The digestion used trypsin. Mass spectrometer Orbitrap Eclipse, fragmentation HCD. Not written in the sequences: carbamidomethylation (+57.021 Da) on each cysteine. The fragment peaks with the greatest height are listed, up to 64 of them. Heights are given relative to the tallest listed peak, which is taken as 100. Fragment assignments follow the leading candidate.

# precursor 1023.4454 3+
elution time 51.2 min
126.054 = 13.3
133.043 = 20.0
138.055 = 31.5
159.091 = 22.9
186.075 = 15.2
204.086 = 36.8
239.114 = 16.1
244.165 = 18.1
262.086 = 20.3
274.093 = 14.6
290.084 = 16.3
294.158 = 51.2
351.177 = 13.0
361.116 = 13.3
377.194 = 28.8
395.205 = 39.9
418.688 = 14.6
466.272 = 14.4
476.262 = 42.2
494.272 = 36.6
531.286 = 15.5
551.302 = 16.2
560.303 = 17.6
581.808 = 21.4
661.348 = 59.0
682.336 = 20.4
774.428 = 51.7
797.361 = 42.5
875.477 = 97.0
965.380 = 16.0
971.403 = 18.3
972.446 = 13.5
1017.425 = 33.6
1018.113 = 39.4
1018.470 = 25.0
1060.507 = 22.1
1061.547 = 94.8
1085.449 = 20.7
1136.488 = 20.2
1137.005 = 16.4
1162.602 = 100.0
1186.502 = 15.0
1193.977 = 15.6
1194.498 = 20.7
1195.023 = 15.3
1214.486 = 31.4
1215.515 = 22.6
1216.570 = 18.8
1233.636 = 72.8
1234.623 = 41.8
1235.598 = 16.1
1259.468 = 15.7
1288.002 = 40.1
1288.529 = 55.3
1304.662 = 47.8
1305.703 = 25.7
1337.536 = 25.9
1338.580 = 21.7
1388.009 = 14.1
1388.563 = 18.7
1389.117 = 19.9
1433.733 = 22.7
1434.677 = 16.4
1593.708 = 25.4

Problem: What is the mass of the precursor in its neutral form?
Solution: 3067.314 Da, the result of (m/z minus 1.00728) times 3.

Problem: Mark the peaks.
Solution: 1162.602 -> y9; 875.477 -> y7; 1061.547 -> y8; 1233.636 -> y10; 661.348 -> y5; 774.428 -> y6; 294.158 -> b3; 1304.662 -> y11; 797.361 -> b8; 476.262 -> b5-H2O; 395.205 -> b4; 494.272 -> b5; 1017.425 -> precursor-H2O+++; 1214.486 -> b11; 377.194 -> b4-H2O; 1337.536 -> y22++; 159.091 -> immonium W; 1433.733 -> y12; 581.808 -> y9++; 1085.449 -> b10; 682.336 -> b7; 262.086 -> int(CT); 1136.488 -> y18++; 133.043 -> immonium C(cam); 244.165 -> y2; 560.303 -> y4; 551.302 -> b6; 239.114 -> int(HT); 1193.977 -> y19++; 531.286 -> y8++; 1186.502 -> a11; 361.116 -> int(CEA)

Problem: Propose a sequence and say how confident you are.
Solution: {"VGHTVGMDCQECTCEAATWTLTCRPK": "confident, 99%"}

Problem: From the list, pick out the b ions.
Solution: b3, b4, b5, b6, b7, b8, b10 and b11.

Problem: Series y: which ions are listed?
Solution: y2, y4, y5, y6, y7, y8, y9, y10, y11, y12, y18, y19 and y22.

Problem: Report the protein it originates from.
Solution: Mucin-5AC (MUC5AC, P98088), residues 5288 to 5313.